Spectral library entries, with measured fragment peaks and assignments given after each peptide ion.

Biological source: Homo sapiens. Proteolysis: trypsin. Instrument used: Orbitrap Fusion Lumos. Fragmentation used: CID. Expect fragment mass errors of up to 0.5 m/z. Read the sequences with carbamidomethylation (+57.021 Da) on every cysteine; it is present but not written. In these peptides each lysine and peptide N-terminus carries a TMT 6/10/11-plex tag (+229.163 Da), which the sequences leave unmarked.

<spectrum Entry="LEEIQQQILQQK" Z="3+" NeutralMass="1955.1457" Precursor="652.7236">
<mass_to_charge>257.1 308.1 316.8 364.9 370.3 373.5 376.3 377.3 385.3 421.8 430.1 445.4 486.1 487.3 494.2 504.4 505.4 524.5 541.2 548.4 549.8 550.4 558.1 572.4 592.7 598.4 601.4 606.8 615.4 632.5 633.5 635.2 640.4 641.3 646.4 663.4 673.4 674.4 714.5 715.4 727.5 728.5 729.5 745.6 746.6 782.0 790.8 791.6 812.5 842.5 843.6 847.5 858.6 859.6 869.7 881.7 970.6 971.6 1098.7 1099.7 1211.7 1212.8 1324.9 1325.8</mass_to_charge>
<RelativeIntensity>5 5 4 2 3 6 30 7 2 3 3 4 11 5 4 29 11 4 3 3 24 40 2 3 7 2 2 100 5 26 12 2 3 4 3 23 9 3 7 5 7 5 3 18 12 5 2 24 2 10 7 3 3 3 3 3 4 3 4 7 4 8 3 5</RelativeIntensity>
<annotation>"" "" "y3(2+)" "" "" "" "y1" "y1 M+1" "" "" "" "" "b6(2+)" "" "" "y2" "y2 M+1" "" "" "" "b7(2+)" "" "y7(2+)" "" "" "" "b3" "b8(2+)" "y3-NH3" "y3" "y3 M+1" "" "" "" "" "" "" "" "b4" "" "" "" "" "y4" "" "" "" "" "" "b5" "" "" "y5" "" "" "" "b6" "b6 M+1" "b7" "" "b8" "" "b9" ""</annotation>
</spectrum>
Estimated confidence: 99%